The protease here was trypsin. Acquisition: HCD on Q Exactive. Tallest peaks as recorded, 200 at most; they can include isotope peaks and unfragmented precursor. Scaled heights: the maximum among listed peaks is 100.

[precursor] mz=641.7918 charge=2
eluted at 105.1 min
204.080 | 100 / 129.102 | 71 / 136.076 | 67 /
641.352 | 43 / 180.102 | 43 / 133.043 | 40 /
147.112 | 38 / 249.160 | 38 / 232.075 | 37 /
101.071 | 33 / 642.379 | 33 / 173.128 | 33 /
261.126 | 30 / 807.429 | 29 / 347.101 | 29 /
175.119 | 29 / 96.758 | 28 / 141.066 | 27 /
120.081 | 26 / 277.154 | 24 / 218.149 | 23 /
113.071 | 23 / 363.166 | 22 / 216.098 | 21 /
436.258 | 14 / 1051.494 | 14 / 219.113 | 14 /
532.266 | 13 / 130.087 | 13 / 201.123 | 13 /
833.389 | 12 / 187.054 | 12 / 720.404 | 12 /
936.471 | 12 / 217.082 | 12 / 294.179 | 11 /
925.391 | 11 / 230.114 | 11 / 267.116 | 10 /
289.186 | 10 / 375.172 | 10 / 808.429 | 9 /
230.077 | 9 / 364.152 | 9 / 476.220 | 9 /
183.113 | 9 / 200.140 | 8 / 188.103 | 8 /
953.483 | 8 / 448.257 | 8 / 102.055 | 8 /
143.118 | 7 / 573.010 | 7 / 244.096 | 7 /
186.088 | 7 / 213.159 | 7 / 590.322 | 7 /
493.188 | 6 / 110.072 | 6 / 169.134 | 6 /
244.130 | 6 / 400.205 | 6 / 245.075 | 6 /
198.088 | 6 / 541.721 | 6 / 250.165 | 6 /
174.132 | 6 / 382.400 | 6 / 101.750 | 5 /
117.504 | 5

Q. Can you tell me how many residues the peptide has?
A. A total of 12 residues.

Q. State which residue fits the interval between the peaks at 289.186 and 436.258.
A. The difference is 147.072, which corresponds to phenylalanine (F), residue mass 147.068.

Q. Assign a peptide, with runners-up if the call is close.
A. C[Carbamidomethyl]ADESGNIFAAK
Confidence: 99%
Runners-up: none found

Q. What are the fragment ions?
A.
y1: 147.112
y2: 218.149
y3: 289.186
y4: 436.258
y7: 720.404
y8: 807.429
y9: 936.471
y10: 1051.494
b2: 232.075
b3: 347.101
y1-H2O: 129.102
y1-NH3: 130.087
y2-H2O: 200.140
y2-NH3: 201.123
a1: 133.043
a2: 204.080
immonium E: 102.055
immonium F: 120.081
y8 iso1: 808.429